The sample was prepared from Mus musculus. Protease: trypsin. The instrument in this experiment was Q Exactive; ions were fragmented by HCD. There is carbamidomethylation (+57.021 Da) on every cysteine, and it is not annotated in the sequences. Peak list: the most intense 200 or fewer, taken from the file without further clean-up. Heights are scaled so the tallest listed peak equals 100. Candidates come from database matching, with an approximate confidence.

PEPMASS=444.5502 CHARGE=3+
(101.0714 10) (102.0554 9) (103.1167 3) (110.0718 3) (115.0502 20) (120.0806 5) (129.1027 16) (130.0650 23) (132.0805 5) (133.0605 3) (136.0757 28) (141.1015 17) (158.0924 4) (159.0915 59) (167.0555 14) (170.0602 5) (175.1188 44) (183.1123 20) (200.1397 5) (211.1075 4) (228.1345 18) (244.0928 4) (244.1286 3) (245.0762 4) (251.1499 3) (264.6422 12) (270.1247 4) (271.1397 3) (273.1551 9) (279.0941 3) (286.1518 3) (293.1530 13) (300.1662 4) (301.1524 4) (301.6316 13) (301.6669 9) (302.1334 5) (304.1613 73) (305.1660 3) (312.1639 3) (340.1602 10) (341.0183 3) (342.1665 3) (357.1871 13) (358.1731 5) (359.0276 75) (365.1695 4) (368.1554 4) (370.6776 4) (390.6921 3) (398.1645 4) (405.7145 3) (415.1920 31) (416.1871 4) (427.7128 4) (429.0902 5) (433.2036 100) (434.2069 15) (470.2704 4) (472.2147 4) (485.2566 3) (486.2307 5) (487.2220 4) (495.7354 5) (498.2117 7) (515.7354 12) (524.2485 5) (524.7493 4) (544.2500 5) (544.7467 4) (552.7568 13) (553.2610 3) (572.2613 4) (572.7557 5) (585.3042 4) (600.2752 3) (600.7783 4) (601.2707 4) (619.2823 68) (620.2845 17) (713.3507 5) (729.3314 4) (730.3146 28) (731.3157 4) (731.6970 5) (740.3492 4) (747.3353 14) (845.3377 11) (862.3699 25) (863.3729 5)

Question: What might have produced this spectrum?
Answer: {"LNK[+114.0429]DQWEER": "99%"}

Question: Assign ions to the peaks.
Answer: imm Q at 101.07 | imm E at 102.06 | y1-NH3 at 158.09 | imm W at 159.09 | y1 at 175.12 | a2 at 200.14 | b2-NH3 at 211.11 | b2 at 228.13 | int(DQ) at 244.09 | y2-H2O at 286.15 | b4++ at 293.15 | y4-NH3++ at 301.63 | y4-NH3++ iso1 at 302.13 | y2 at 304.16 | y2 iso1 at 305.17 | b5++ at 357.19 | int(K[+114.0429]D) at 358.17 | y5-H2O++ at 365.17 | y3-H2O at 415.19 | y3 at 433.20 | y3 iso1 at 434.21 | b3 at 470.27 | int(NK[+114.0429]D) at 472.21 | int(K[+114.0429]DQ) at 486.23 | y7-NH3++ at 544.25 | y7-NH3++ iso1 at 544.75 | y7++ at 552.76 | y7++ iso1 at 553.26 | b4 at 585.30 | int(NK[+114.0429]DQ) at 600.28 | y8-H2O++ at 600.78 | y4-H2O at 601.27 | y4 at 619.28 | y4 iso1 at 620.28 | b5 at 713.35 | y5-H2O at 729.33 | y5-NH3 at 730.31 | y5-NH3 iso1 at 731.32 | y5 at 747.34 | y6-NH3 at 845.34 | y6 at 862.37 | y6 iso1 at 863.37

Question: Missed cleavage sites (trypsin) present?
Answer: Missed cleavages: none.